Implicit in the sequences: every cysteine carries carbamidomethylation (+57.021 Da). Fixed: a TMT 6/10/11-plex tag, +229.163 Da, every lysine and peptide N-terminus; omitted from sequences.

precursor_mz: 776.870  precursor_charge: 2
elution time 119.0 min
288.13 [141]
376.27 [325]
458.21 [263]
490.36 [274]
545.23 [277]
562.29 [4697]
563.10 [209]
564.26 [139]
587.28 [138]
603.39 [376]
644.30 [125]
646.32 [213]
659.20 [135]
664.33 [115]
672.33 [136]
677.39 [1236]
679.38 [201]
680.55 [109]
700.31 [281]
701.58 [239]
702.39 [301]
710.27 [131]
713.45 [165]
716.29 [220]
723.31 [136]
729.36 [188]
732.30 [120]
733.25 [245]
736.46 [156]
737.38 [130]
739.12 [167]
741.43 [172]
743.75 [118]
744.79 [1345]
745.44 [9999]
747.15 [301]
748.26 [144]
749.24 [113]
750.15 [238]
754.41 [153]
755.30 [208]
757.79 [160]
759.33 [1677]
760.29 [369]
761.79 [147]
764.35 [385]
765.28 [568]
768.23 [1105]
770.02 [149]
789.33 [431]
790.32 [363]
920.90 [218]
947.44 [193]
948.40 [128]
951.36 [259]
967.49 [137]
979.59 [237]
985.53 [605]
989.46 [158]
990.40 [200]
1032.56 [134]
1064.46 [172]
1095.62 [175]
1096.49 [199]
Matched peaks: y6 at 764.35, b2 +LD at 458.21, b5 +ESD at 789.33, a4 at 646.32
Top hit: LDESDAEM[Oxidation]ELR
Match confidence: uncertain
Neutral mass: 1551.725 Da

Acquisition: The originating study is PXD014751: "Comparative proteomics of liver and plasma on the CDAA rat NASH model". This one is from Rattus norvegicus. Sample details: strain: Han Wistar (RjHan:WI); time: 12 weeks on diet; diet: CDAA and CSAA animals mixed in one TMT plex. The peptides result from digestion with trypsin. Fragmentation: CID; instrument: Orbitrap Fusion Lumos. Fragment masses are of low resolution, good to about 0.5 m/z.